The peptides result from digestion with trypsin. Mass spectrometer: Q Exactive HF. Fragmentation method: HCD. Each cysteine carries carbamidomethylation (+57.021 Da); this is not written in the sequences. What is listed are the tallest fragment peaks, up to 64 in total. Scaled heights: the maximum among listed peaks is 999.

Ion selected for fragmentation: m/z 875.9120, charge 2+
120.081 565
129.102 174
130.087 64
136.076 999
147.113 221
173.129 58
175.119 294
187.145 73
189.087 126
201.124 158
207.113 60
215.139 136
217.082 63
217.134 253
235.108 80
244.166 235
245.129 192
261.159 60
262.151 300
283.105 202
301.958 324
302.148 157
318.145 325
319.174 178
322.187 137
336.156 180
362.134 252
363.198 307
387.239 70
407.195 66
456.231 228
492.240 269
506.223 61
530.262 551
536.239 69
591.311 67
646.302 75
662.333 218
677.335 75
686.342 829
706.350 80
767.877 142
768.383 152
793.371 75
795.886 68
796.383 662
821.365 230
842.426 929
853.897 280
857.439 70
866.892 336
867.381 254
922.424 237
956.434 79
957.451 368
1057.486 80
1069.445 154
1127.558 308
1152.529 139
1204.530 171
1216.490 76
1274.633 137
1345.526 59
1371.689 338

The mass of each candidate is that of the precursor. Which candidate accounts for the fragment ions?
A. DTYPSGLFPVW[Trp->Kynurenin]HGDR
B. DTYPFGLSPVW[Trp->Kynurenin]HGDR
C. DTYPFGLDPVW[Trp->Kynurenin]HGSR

Answer C: DTYPFGLDPVW[Trp->Kynurenin]HGSR. In terms of matched b and y ions, the counts are 6 for A, 8 for B and 13 for C.

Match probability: 0.90
Marked peaks: 175.119 [y1]; 262.151 [y2]; 319.174 [y3]; 456.231 [y4]; 646.302 [y5]; 842.426 [y7]; 957.451 [y8]; 1127.558 [y10]; 1274.633 [y11]; 1371.689 [y12]; 686.342 [y12 2+]; 767.877 [y13 2+]; 217.082 [b2]; 245.129 [y2-NH3]; 302.148 [y3-NH3]; 677.335 [y12-H2O 2+]; 362.134 [b3-H2O]; 189.087 [a2]; 530.262 [internal PFGLD]; 120.081 [immonium F]; 136.076 [immonium Y]; 768.383 [y13 2+ 13C]